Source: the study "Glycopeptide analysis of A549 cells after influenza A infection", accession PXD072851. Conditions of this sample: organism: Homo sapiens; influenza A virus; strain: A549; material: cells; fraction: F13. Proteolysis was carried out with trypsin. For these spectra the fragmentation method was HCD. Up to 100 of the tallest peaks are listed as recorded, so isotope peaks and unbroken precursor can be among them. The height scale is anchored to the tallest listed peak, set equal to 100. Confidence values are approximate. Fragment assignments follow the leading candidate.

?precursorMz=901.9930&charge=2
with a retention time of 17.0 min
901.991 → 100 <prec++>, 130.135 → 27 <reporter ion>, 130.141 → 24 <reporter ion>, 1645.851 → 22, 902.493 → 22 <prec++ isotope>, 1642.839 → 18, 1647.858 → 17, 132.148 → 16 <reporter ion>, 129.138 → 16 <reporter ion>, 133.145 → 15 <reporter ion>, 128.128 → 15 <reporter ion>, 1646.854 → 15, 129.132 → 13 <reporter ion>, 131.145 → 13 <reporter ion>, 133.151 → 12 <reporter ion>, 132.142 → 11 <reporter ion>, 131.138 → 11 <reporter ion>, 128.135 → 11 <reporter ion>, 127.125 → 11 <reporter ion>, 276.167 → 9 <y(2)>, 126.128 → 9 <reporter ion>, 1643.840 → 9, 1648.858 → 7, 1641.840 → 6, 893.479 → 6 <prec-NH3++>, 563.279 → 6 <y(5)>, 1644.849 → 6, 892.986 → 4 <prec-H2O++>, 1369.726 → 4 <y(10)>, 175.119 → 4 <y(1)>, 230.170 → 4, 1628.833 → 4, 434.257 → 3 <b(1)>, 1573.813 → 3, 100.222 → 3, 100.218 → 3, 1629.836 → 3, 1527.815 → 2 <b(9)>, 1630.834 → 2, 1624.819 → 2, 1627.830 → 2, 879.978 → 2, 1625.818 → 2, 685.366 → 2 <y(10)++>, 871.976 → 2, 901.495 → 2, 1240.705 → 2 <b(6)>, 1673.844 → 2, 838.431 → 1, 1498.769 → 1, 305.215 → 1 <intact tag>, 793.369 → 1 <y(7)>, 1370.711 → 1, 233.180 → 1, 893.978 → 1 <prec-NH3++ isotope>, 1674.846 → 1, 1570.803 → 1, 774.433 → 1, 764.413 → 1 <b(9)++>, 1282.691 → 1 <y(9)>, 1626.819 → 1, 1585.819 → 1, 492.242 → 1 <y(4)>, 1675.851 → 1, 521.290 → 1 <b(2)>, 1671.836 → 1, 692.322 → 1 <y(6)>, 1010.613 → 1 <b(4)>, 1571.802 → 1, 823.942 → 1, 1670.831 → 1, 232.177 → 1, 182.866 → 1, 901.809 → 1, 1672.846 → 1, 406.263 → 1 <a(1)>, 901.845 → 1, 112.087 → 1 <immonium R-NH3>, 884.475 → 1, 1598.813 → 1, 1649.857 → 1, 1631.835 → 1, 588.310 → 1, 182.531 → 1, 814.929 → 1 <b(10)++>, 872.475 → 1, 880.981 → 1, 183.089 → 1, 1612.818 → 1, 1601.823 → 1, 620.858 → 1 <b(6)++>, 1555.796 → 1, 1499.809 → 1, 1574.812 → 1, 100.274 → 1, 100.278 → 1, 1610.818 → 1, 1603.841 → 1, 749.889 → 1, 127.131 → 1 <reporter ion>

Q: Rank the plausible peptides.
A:
  [TMTpro]-ESGK[TMTpro]TEASETR | 0.99

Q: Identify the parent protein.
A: Lysine-rich nucleolar protein 1 (KNOP1, Q1ED39, Homo sapiens), residues 342 to 352.